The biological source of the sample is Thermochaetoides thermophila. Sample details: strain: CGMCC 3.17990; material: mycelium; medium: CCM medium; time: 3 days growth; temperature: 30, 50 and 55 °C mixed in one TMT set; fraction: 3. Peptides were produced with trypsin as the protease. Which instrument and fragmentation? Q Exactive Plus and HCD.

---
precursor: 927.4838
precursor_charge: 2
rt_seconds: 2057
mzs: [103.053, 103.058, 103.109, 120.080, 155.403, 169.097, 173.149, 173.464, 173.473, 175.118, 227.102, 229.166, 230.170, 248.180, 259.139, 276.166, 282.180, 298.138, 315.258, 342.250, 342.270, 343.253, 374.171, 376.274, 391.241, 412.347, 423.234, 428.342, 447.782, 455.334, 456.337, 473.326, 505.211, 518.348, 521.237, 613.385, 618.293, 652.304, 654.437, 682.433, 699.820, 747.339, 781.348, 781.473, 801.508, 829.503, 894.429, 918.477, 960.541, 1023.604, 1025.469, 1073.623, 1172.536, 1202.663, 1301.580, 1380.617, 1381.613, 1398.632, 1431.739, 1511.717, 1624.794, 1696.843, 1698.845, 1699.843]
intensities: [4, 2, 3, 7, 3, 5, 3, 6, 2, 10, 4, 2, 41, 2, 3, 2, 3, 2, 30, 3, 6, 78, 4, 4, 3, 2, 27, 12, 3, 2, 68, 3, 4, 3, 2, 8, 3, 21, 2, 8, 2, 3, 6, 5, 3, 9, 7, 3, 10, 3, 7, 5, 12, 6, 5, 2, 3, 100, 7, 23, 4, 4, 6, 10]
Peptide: (+229.16)-IIPEFMLQ(+0.98)GGDFTR
Reliability: 99%
Calculated mass: 1852.9596 Da; Precursor mass error: -3.5 ppm; Matched intensity: 84%; Bonds covered: 11 of 13; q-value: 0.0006; Observed mass: 1852.953 Da; Order not fixed by the main ion series: G9-D11
Peak annotations: 175.12 [y1+ +R], 276.17 [y2+ +T], 423.23 [y3+ +F], 652.30 [y6+ +GGD], 781.35 [y7+ +Q(+0.98)], 894.43 [y8+ +L], 1025.47 [y9+ +M], 1172.54 [y10+ +F], 1301.58 [y11+ +E], 1398.63 [y12+ +P], 699.82 [y12++], 1511.72 [y13+ +I], 343.25 [b1+ +(+229.16)-I], 456.34 [b2+ +I], 682.43 [b4+ +PE], 829.50 [b5+ +F], 960.54 [b6+ +M], 1073.62 [b7+ +L], 1202.66 [b8+ +Q(+0.98)], 1431.74 [b11+ +GGD], 259.14 [y2-NH3+], 521.24 [y4-NH3+], 1380.62 [y12-H2O+], 1381.61 [y12-NH3+], 315.26 [a1+], 428.34 [a2+], 654.44 [a4+], 801.51 [a5+], 918.48 [precursor-H2O++], 227.10 [internal PE], 374.17 [internal PEF], 505.21 [internal PEFM], 618.29 [internal PEFML], 747.34 [internal PEFMLQ(+0.98)], 120.08 [immonium F], 230.17 [whole tag]